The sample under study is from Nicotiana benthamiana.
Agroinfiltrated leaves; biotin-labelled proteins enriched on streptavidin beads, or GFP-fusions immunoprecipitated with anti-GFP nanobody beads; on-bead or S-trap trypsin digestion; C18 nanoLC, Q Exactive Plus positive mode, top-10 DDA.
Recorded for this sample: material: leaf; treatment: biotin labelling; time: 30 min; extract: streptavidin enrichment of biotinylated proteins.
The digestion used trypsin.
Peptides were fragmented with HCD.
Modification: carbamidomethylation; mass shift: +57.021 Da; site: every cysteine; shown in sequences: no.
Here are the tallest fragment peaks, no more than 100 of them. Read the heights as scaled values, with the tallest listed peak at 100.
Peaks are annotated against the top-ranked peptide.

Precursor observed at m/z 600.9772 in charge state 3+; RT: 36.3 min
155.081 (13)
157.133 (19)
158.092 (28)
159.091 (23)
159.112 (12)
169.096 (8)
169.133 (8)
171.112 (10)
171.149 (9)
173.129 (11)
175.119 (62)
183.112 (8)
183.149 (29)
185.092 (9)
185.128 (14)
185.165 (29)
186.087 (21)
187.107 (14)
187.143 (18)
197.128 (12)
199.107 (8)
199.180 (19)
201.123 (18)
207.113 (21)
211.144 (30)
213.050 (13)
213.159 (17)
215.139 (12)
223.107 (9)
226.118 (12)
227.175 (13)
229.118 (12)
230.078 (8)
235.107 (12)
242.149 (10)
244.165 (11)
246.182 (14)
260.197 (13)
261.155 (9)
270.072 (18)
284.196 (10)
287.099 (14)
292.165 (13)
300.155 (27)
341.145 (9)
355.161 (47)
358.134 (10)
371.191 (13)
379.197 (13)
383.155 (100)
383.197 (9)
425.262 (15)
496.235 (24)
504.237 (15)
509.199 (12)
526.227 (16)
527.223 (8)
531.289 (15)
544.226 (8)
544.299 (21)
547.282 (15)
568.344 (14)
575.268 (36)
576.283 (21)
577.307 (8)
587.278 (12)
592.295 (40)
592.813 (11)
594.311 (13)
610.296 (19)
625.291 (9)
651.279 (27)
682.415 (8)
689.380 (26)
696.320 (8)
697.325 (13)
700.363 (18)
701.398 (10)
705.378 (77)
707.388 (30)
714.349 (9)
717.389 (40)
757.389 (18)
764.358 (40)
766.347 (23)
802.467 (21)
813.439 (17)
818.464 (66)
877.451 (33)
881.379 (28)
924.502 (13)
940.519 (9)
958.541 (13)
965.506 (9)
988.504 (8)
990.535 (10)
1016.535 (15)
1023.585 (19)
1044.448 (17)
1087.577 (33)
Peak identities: y4 = 504.237; y5 +M(ox) = 651.279; y6 +L = 764.358; y7 +L = 877.451; y8 +L = 990.535; y9 +P = 1087.577; y9^2 = 544.299; b2 +NA = 186.087; b4 +DG = 358.134; b6 +VS = 544.226; b8 +VA = 714.349; y5-CH4SO = 587.278; y6-CH4SO = 700.363; y7-CH4SO = 813.439; y9-CH4SO = 1023.585; b6-H2O = 526.227; b7-H2O = 625.291; b8-H2O = 696.320; b8-NH3 = 697.325; a2 = 158.092
Potential peptides:
1) NADGVSVAPLLLM(ox)NQDK | secure
Chemical formula: C76H129N21O27S; Mass error: +0.6 ppm; Order not shown by the fragments: N1-A2, D3-G4, V5-S6, V7-A8, N14-K17